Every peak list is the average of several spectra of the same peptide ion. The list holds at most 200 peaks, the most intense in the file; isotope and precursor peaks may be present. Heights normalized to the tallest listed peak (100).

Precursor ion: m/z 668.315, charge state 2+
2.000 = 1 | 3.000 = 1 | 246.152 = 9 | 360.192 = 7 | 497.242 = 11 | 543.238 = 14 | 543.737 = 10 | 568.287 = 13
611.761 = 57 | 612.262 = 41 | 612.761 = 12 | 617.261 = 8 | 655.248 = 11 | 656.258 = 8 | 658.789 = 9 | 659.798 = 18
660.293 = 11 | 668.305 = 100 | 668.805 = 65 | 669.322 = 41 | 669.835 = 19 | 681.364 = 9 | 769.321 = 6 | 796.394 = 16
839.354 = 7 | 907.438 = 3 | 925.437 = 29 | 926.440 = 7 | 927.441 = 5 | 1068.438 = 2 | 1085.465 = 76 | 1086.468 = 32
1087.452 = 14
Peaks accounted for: 246.152: y2, 360.192: y3, 497.242: y4, 543.238: y9^2+, 543.737: y9^2+ iso1, 568.287: y5, 611.761: y10^2+, 612.262: y10^2+ iso1, 612.761: y10^2+ iso2, 655.248: b5, 656.258: b5 iso1, 659.798: p-17^2+, 660.293: p-17^2+ iso1, 668.305: p^2+, 668.805: p^2+ iso1, 681.364: y6, 796.394: y7, 839.354: b7, 907.438: y8-18, 925.437: y8, 926.440: y8 iso1, 927.441: y8 iso2, 1068.438: y9-17, 1085.465: y9, 1086.468: y9 iso1
Best match: IHC[Carbamidomethyl]EDIAHNAR
Confidence: 99%
Formula: C54H86N20O18S; Monoisotopic mass: 1334.6150 Da; Explained intensity: 86%

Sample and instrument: In terms of species, the sample is from Zea mays. The spectra were recorded with CID fragmentation.